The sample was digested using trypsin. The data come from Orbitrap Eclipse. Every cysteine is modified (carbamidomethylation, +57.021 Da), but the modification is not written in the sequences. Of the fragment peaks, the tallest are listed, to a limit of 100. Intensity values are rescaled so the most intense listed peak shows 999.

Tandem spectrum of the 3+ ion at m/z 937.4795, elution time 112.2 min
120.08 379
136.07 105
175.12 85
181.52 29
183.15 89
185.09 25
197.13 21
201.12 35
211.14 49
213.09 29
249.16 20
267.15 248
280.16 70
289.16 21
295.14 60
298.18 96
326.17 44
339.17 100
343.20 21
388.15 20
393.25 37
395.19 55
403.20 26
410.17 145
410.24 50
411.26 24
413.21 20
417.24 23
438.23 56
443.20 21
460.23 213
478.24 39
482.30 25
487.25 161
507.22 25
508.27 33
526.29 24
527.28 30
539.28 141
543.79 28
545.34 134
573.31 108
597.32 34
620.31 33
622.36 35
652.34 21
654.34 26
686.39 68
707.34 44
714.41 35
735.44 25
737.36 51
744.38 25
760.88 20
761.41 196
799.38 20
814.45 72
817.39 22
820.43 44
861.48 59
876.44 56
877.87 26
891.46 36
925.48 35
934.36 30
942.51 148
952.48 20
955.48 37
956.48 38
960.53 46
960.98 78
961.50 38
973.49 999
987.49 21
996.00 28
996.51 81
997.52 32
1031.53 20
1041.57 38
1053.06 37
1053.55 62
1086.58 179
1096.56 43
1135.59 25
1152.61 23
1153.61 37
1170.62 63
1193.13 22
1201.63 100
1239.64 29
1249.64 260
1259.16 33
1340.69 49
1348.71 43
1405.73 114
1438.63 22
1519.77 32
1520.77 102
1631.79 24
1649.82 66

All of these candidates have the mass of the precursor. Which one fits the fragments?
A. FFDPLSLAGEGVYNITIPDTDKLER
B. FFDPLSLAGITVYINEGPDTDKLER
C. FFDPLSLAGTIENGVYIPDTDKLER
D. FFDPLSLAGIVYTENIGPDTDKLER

C: FFDPLSLAGTIENGVYIPDTDKLER. b and y ion matches: 18 for A, 16 for B, 22 for C and 17 for D.

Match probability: 0.99
Fragment assignments: y1 +R (175.12); y3 +LE (417.24); y4 +K (545.34); y6 +TD (761.41); y7 +D (876.44); y8 +P (973.49); y8²⁺ (487.25); y9 +I (1086.58); y9²⁺ (543.79); y10 +Y (1249.64); y11 +V (1348.71); y12 +G (1405.73); y13 +N (1519.77); y18²⁺ (996.00); y21²⁺ +LSL (1152.61); b2 +FF (295.14); b3 +D (410.17); b4 +P (507.22); b5 +L (620.31); b6 +S (707.34); b7 +L (820.43); b8 +A (891.46); y6-NH3 (744.38); y8-H2O (955.48); y8-NH3 (956.48); y8-H2O²⁺ (478.24); y14-NH3 (1631.79); y18-NH3²⁺ (987.49); b10-H2O (1031.53); a2 (267.15); internal PL-CO (183.15); internal DP-CO (185.09); internal LS (201.12); internal PL (211.14); internal DP (213.09); internal PLS-H2O (280.16); internal PLS (298.18); internal DPL (326.17); internal LAGT (343.20); internal PLSL (411.26); internal DPLS (413.21); internal PLSLA (482.30); Imm-F (120.08); Imm-Y (136.07)